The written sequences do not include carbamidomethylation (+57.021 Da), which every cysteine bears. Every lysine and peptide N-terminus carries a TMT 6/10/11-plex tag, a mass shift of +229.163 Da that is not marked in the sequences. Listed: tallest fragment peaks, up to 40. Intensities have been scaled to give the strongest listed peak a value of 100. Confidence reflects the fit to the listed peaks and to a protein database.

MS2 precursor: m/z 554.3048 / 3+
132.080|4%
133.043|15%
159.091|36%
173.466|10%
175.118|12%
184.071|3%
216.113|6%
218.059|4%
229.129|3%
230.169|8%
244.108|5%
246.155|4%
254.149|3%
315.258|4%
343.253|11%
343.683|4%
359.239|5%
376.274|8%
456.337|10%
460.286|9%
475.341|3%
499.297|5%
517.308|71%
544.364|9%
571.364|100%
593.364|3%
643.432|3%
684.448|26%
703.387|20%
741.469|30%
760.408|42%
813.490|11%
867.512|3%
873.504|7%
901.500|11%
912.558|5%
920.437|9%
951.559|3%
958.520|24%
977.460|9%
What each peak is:
175.118,y_1
246.155,y_2
359.239,y_3
460.286,y_4
517.308,y_5
703.387,y_6
760.408,y_7
920.437,y_8
977.460,y_9
343.253,b_1
456.337,b_2
571.364,b_3
684.448,b_4
741.469,b_5
901.500,b_6
958.520,b_7
229.129,y_2-NH3
499.297,y_5-H2O
343.683,y_6-NH3++
315.258,a_1
873.504,a_6
216.113,int GW-CO
218.059,int GC
244.108,int GW
133.043,C(cam) immonium
159.091,W immonium
230.169,intact tag
Potential peptides:
- LLDIGCGWGTLAR (prob. 99%)
Modifications: only the fixed ones; Molecular formula: C71[13C]4H122N19[15N]O20S; Calculated mass: 1659.8970 Da; Explained intensity: 88%; Bond coverage: 12 of 12; Organism: Chaetomium thermophilum; Observed mass: 1659.893 Da; Stretches of unproven order: none

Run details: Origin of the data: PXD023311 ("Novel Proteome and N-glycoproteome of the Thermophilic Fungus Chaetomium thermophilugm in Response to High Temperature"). Source organism: Thermochaetoides thermophila. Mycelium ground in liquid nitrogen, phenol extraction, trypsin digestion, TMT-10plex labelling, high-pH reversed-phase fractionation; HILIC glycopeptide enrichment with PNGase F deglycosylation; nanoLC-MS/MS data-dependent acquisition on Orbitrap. Recorded for this sample: strain: CGMCC 3.17990; material: mycelium; medium: CCM medium; time: 3 days growth; temperature: 30, 50 and 55 °C mixed in one TMT set; fraction: 8. The digesting enzyme was trypsin. Acquisition: HCD on Q Exactive Plus.